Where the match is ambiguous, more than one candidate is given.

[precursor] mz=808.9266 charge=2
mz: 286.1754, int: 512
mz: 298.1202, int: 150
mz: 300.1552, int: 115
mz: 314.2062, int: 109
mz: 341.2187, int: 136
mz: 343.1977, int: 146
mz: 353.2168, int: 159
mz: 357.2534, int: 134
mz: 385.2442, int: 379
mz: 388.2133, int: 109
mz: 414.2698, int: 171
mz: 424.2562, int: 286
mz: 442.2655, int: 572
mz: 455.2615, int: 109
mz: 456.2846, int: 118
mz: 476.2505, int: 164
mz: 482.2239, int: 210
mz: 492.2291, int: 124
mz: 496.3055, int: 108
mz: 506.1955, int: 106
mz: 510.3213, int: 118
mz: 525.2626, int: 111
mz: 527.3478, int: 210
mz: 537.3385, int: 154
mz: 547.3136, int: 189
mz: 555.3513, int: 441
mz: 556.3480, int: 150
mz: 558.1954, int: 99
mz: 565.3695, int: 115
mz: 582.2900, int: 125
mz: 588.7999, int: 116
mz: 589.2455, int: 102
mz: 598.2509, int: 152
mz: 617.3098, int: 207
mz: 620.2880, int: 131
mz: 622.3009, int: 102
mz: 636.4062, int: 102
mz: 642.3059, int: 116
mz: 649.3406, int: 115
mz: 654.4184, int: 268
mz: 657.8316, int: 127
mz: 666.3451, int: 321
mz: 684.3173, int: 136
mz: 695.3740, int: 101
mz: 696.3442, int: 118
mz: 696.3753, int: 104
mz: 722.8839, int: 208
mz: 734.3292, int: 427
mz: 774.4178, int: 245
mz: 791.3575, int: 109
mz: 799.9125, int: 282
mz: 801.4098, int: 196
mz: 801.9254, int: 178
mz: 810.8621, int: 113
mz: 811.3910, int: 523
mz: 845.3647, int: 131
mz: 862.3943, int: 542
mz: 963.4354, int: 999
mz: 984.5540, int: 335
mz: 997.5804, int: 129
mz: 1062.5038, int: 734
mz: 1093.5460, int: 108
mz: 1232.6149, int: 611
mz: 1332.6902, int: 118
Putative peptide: TAIVGIVTQNQSEEK (prob. 0.99)
Modified residues: none
Molecular formula: C68H117N19O26
Monoisotopic mass: 1615.8417 Da
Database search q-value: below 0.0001
Residues the ladder does not order: T1-A2, S12-K15
Peak annotations: 963.4354 y8 | 1062.5038 y9 | 1232.6149 y11 | 442.2655 b5 | 862.3943 y7 | 286.1754 b3 | 555.3513 b6 | 734.3292 y6 | 385.2442 b4 | 666.3451 y12++ | 424.2562 b5-H2O | 654.4184 b7 | 482.2239 y8++ | 722.8839 y13++ | 414.2698 a5 | 537.3385 b6-H2O | 341.2187 int. AIVG | 620.2880 y5 | 845.3647 y7-NH3 | 657.8316 y12-NH3++ | 492.2291 y4 | 314.2062 int. IVT | 636.4062 b7-H2O

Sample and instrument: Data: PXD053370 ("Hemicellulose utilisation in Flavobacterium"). This one is from Flavobacterium sp. F52. Recorded for this sample: material: whole cells; medium: minimal A medium with glucose. The protein sample was treated with trypsin for digestion. Data were collected on Orbitrap Fusion.